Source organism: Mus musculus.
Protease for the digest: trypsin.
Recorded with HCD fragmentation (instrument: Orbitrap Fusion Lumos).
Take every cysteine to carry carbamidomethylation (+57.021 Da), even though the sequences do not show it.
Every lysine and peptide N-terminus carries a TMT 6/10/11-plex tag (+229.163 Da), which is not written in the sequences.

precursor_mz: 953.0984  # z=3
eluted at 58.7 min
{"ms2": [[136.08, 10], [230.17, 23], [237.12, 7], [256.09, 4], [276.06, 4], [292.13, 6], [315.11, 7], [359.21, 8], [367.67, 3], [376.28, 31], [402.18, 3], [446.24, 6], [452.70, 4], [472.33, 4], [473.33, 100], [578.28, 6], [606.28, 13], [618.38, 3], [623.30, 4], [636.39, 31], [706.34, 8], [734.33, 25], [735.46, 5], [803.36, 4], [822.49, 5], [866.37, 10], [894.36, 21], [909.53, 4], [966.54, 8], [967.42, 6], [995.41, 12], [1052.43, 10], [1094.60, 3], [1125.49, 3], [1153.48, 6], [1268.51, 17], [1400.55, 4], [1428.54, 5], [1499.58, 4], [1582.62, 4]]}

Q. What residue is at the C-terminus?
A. Lysine, K.

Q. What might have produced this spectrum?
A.
1. ESCQCTGTDCATYQGSSVYPK: almost certain

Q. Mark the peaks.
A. 473.33 -> y2, 376.28 -> y1, 636.39 -> y3, 734.33 -> b4, 230.17 -> whole tag, 894.36 -> b5, 1268.51 -> b9, 606.28 -> b3, 995.41 -> b6, 866.37 -> a5, 1052.43 -> b7, 136.08 -> Y immonium, 706.34 -> a4, 966.54 -> y7, 359.21 -> b1, 1153.48 -> b8, 578.28 -> a3, 446.24 -> b2, 292.13 -> YQ internal, 967.42 -> a6, 735.46 -> y4, 1428.54 -> b10, 822.49 -> y5, 909.53 -> y6, 276.06 -> DC internal, 1582.62 -> b12-H2O, 1400.55 -> a10, 1499.58 -> b11, 618.38 -> y3-H2O, 1125.49 -> a8, 1094.60 -> y8